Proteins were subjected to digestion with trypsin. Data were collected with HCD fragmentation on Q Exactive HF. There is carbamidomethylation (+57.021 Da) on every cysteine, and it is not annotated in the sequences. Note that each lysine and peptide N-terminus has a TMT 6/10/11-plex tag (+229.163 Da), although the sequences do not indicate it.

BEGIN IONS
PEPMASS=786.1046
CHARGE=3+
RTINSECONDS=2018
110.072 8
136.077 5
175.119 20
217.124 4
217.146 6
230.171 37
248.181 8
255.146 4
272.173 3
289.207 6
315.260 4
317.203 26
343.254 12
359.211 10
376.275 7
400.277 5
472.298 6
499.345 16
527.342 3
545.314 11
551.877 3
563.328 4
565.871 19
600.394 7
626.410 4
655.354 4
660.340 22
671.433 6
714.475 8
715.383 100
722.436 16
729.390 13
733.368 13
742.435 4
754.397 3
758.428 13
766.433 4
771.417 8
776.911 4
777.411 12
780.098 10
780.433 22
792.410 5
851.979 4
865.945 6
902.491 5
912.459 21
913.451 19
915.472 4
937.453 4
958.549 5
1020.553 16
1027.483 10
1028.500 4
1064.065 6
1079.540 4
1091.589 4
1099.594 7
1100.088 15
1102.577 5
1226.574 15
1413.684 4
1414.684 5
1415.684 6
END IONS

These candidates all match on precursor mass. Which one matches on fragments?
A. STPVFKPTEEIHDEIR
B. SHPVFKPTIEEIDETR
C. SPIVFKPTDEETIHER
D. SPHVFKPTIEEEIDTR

C = SPIVFKPTDEETIHER.

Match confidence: 0.99
Identified fragments:
230.171: intact tag
317.203: b1
780.433: p-NH3+++
175.119: y1
913.451: y7
565.871: b6++
1020.553: y15++
722.436: b9++
499.345: a3
1226.574: y10
780.098: p-H2O+++
110.072: H immonium
289.207: a1
865.945: y12++
958.549: b13++
792.410: y11++
1091.589: b15++
915.472: y13++
626.410: b4
655.354: y5
527.342: b3